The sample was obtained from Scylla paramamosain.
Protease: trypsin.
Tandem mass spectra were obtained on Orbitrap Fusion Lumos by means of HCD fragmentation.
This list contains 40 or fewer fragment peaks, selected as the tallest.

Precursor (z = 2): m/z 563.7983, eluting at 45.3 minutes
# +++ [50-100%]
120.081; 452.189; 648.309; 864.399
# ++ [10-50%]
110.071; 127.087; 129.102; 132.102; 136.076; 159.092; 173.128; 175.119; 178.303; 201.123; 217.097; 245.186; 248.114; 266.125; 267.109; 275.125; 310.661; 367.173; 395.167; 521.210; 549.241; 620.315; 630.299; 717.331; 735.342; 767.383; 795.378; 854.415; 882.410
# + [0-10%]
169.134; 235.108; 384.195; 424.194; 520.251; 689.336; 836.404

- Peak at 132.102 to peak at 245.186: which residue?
  The observed gap, 113.084, agrees with the residue mass of leucine or isoleucine (L/I), 113.084.

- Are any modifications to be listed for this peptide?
  Negative.

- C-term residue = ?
  That is leucine or isoleucine (L/I).

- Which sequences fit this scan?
  GAHEGPVFSIL
Estimated confidence: very strong, 99%
Close rivals: -

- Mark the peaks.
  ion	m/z
immonium H	110.071
immonium F	120.081
y1	132.102
SI-CO internal	173.128
SI internal	201.123
FS-H2O internal	217.097
FS internal	235.108
y2	245.186
b3-H2O	248.114
b3	266.125
HE internal	267.109
b6^2	275.125
a4	367.173
b4	395.167
a5	424.194
b5	452.189
b6	549.241
a7	620.315
b7-H2O	630.299
b7	648.309
a8	767.383
b8	795.378
a9	854.415
b9-H2O	864.399
b9	882.410

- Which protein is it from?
  Echinoderm microtubule-associated protein-like 2 (O3P69_016056, A0AAW0T9S6), residues 575 to 585.

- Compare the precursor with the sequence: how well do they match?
  +0.2 ppm, based on a calculated m/z of 563.7982.

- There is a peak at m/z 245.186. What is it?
  The annotation at m/z 245.186 is y2, which stands for the last 2 residues (IL), charge 1+.